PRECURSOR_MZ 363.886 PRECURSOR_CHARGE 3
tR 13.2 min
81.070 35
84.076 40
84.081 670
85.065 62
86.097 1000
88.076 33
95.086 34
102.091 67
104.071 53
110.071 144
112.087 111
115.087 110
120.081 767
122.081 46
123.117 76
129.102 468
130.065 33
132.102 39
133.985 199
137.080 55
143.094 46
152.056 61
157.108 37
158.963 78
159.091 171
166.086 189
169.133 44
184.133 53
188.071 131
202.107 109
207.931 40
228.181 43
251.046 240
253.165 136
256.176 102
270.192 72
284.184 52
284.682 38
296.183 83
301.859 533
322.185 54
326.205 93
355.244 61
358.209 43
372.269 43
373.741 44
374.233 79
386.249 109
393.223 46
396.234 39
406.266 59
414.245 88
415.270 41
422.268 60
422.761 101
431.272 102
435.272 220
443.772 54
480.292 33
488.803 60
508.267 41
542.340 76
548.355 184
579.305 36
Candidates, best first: {"RVVRAFRW": 0.95}
Theoretical neutral mass: 1088.6356 Da; Backbone bonds with an ion: 4 of 7; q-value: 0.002; Measured neutral mass: 1088.636 Da
Fragment annotation: {"Imm-R-NH3": 112.087, "b2-NH3++": 120.081, "Imm-W": 159.091, "a2": 228.181, "b2": 256.176, "b3": 355.244, "p-NH3+++": 358.209, "y3": 508.267, "y4": 579.305}

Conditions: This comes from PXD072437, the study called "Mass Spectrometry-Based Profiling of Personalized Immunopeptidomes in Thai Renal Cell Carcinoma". Organism of origin: Homo sapiens. Recorded for this sample: material: kidney tumour tissue; clinical group: renal cell carcinoma; extract: HLA class I immunopeptides (W6/32 immunoprecipitation); fraction: 3. No protease was added before measurement. Instrument: Q Exactive HF.